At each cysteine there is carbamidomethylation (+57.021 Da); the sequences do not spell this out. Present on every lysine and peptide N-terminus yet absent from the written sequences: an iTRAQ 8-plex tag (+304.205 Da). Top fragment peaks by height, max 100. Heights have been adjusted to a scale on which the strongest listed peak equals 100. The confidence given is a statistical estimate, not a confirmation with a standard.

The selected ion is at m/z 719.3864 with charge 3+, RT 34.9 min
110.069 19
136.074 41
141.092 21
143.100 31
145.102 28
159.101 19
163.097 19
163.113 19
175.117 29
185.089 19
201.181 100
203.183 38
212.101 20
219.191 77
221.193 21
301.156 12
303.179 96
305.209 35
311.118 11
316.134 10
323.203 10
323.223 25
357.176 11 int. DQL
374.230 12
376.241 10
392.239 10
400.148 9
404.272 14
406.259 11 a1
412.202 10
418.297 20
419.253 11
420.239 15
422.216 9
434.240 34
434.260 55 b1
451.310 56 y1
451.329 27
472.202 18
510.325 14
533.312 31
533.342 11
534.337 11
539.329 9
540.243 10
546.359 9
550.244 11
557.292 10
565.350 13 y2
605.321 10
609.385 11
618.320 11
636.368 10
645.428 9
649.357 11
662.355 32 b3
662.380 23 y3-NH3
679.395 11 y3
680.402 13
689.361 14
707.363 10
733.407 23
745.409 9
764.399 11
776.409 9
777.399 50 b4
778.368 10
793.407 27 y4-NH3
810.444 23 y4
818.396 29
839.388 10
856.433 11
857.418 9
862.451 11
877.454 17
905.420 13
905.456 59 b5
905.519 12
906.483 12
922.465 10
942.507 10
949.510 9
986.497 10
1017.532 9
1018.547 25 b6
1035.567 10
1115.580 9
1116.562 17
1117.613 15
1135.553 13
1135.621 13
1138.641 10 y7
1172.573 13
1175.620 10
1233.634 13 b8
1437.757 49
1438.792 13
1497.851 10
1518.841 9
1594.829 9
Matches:
- EVEDQLQSLMNNK - 0.99
Precursor error: -1.4 ppm
Explained intensity: 21%
Order not fixed by the main ion series: V2-E3, Q7-S8

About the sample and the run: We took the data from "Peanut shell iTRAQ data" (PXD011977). The sample was prepared from Arachis hypogaea. Recorded for this sample: run type: fraction series; material: shell; extract: high-pH reversed-phase peptide fraction; itraq channels: mixed treatment conditions. The peptides come from proteins digested with trypsin. Measurements were performed with TripleTOF 5600 as the instrument.